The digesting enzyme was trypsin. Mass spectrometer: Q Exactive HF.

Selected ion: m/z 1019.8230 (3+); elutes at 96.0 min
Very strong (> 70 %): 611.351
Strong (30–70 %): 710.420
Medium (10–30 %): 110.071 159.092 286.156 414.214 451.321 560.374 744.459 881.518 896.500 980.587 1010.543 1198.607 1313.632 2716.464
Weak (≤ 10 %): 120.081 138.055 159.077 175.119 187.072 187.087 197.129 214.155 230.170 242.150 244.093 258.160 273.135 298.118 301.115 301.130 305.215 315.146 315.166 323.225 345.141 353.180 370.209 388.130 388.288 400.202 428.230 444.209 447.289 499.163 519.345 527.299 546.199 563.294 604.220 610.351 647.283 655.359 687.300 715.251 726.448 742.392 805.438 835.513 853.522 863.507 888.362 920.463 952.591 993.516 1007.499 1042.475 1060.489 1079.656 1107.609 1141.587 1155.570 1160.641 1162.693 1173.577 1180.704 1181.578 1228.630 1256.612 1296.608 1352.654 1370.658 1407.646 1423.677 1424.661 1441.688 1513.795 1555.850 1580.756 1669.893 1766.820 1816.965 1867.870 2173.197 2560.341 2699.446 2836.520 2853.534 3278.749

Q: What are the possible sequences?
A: VWQIQSC(cam)SALTGEGVQDGMNWVC(cam)K(tmtpro)
Posterior probability: 99%

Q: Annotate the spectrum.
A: {"int. SA": 159.077, "immonium W": 159.092, "int. GE": 187.072, "int. QI-CO": 214.155, "int. QI": 242.150, "int. QD": 244.093, "a2+": 258.160, "int. NW-CO": 273.135, "b2+": 286.156, "int. QDG": 301.115, "int. NW": 301.130, "tag ion": 305.215, "int. WQ": 315.146, "int. TGEG": 345.141, "int. QIQ": 370.209, "int. NWV": 400.202, "b3+": 414.214, "int. WQI": 428.230, "y1+": 451.321, "b4+": 527.299, "y2+": 611.351, "b5+": 655.359, "y3+": 710.420, "b6+": 742.392, "y4+": 896.500, "y5-NH3+": 993.516, "y5+": 1010.543, "b9-H2O+": 1042.475, "b9+": 1060.489, "y6+": 1141.587, "b10-H2O+": 1155.570, "b10+": 1173.577, "y7-NH3+": 1181.578, "y7+": 1198.607, "b11-H2O+": 1256.612, "y8-NH3+": 1296.608, "y8+": 1313.632, "y9-H2O+": 1423.677, "y9-NH3+": 1424.661, "y9+": 1441.688, "y11-NH3+": 1580.756, "y13-NH3+": 1766.820, "y14-NH3+": 1867.870}